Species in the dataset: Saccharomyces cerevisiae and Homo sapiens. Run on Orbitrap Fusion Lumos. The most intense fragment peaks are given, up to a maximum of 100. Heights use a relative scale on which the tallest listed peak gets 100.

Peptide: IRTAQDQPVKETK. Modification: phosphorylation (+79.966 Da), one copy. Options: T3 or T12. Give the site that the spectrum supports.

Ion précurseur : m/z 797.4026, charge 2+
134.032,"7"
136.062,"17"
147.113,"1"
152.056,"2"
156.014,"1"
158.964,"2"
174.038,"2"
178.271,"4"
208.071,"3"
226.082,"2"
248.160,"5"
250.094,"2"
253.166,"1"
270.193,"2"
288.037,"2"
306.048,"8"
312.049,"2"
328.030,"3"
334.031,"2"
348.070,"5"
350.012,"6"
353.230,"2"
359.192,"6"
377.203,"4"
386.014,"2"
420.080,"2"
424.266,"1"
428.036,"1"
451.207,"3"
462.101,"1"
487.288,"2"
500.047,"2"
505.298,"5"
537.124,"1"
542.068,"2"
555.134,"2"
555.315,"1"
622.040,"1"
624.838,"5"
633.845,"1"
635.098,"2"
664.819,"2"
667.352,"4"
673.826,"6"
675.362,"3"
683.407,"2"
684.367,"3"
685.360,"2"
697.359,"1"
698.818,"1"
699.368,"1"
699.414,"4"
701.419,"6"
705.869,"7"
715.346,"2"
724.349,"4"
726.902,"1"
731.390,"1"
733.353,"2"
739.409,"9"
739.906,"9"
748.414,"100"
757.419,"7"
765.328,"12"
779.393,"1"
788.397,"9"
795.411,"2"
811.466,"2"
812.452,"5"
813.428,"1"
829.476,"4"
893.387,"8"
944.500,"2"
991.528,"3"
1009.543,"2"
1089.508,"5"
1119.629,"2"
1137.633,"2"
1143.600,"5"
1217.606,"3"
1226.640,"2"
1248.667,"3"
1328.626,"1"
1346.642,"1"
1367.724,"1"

T3 carries the modification: IRT[+79.9663]AQDQPVKETK. Take b11^2 at 673.826, b6 at 765.328 and b7 at 893.387: this evidence fits T3 and not T12.

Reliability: very high
Annotated peaks: 147.113 y1 | 248.160 y2 | 253.166 b2-17 | 270.193 b2 | 353.230 b3-98 | 359.192 y3-18 | 377.203 y3 | 424.266 b4-98 | 451.207 b3 | 487.288 y4-18 | 505.298 y4 | 555.315 PVKET internal | 624.838 b11-98^2 | 664.819 b11-18^2 | 667.352 b6-98 | 673.826 b11^2 | 675.362 b12-98^2 | 683.407 y6-18 | 701.419 y6 | 715.346 b12-18^2 | 724.349 b12^2 | 748.414 precursor-98^2 | 765.328 b6 | 788.397 precursor-18^2 | 795.411 b7-98 | 811.466 y7-18 | 812.452 y7-17 | 829.476 y7 | 893.387 b7 | 944.500 y8 | 991.528 b9-98 | 1089.508 b9 | 1119.629 b10-98 | 1143.600 y10 | 1217.606 b10 | 1226.640 y11-98 | 1248.667 b11-98 | 1328.626 b11-18 | 1346.642 b11